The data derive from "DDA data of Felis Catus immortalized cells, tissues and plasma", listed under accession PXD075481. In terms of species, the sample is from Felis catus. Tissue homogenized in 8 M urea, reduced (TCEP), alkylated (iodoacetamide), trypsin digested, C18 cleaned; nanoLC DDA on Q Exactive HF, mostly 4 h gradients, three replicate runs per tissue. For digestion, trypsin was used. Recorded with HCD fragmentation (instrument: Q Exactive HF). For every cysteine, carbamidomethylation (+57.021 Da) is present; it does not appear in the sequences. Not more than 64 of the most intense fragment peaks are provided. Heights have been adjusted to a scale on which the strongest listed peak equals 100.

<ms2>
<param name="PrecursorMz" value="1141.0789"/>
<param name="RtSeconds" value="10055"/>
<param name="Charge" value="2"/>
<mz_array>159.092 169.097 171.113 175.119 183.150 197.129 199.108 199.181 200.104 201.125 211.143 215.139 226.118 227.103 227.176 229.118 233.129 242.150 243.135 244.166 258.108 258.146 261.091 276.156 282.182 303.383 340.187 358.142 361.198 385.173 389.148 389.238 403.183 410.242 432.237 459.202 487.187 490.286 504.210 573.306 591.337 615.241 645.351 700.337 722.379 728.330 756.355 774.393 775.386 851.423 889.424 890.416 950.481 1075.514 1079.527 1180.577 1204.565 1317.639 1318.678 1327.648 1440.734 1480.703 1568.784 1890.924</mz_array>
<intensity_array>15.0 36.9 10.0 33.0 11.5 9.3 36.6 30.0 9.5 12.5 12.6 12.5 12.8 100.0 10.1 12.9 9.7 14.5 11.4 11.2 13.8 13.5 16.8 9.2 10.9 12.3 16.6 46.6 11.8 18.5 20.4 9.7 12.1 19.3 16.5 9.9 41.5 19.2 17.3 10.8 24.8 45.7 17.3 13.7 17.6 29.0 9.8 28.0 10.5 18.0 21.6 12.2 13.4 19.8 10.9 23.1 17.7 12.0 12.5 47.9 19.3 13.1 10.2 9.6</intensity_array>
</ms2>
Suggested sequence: LIPEMEQIFTEVEMTTLEK, 0.99
Calculated mass: 2280.1269 Da | Precursor error: +7.2 ppm | Explained intensity: 41% | Bond coverage: 13 of 18 | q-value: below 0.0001 | From protein: Hypoxia up-regulated protein 1 (HYOU1, A0ABI7ZPE1) | Position in protein: 841-859 | Species: Felis catus
Annotation:
199.181	a2
227.176	b2
258.146	y2-H2O
276.156	y2
340.187	int(IPE)
358.142	int(PEM)
389.148	int(MEQ)
389.238	y3
487.187	int(PEME)
490.286	y4
591.337	y5
615.241	int(PEMEQ)
722.379	y6
728.330	int(PEMEQI)
851.423	y7
950.481	y8
1075.514	y18-H2O(2+)
1079.527	y9
1180.577	y10
1327.648	y11
1440.734	y12
1568.784	y13